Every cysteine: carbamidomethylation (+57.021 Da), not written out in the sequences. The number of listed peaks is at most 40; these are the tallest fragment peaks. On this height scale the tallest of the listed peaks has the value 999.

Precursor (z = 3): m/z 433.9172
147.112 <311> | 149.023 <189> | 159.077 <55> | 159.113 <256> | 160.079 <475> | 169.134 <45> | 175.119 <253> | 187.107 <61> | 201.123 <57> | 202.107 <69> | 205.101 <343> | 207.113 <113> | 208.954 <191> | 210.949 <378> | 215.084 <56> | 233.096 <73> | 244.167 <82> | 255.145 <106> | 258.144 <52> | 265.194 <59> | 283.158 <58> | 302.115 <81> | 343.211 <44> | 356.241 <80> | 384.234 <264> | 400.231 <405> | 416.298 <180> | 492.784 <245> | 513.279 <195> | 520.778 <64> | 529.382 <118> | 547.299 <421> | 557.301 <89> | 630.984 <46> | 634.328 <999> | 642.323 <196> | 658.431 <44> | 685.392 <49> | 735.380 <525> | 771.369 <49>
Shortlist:
* RNIEEELIRK | secure
Chemical formula: C55H98N18O18; Error: -0.7 ppm; Intensity explained: 20%; Bond coverage: 6 of 9; Protein match: Trichohyalin (CELE_W08G11.3, A0A486WYQ4); Organism: Caenorhabditis elegans; Measured neutral mass: 1298.730 Da
Fragment annotation: y1 = 147.112; y4 2+ = 265.194; a3 = 356.241; b3 = 384.234; y3 = 416.298; b4 = 513.279; y4 = 529.382; b5 = 642.323; y5 = 658.431; b6 = 771.369

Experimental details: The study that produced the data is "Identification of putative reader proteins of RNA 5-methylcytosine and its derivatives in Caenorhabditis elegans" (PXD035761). This one is from Caenorhabditis elegans. Sample details: material: whole worm lysate, RNA bait pulldown; time: gravid adult; medium: NGM plates with E. coli HB101. The peptides come from proteins digested with trypsin. Which instrument? Q Exactive. Note that fragments of known charge are reported as if singly charged.